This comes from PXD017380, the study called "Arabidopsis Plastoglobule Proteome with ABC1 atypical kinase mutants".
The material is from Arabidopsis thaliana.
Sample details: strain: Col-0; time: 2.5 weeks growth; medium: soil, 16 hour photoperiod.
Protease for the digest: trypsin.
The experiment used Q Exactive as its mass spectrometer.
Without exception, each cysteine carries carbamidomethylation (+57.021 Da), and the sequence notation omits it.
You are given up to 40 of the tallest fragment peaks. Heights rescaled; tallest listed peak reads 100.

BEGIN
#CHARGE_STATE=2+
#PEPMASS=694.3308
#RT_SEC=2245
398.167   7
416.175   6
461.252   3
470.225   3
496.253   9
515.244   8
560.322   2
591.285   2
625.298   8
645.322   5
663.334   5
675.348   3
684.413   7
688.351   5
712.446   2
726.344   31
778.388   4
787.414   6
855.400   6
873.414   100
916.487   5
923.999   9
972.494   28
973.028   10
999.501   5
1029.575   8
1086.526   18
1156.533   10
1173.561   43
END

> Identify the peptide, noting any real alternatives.
1) DVSNVFTESSFR (99%)

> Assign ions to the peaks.
496.25 (y4+) | 625.30 (y5+) | 726.34 (y6+) | 873.41 (y7+) | 972.49 (y8+) | 1086.53 (y9+) | 1173.56 (y10+) | 416.18 (b4+) | 515.24 (b5+) | 855.40 (y7-H2O+) | 1156.53 (y10-NH3+) | 398.17 (b4-H2O+)

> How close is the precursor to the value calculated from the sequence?
The m/z calculates to 694.3281, so the error is +4.0 ppm.

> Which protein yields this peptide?
Aspartate--tRNA ligase, chloroplastic/mitochondrial (At4g33760, F4JJT9), residues 377 to 388; the same sequence is also encoded elsewhere (other genes: 3).

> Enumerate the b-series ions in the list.
b4 and b5.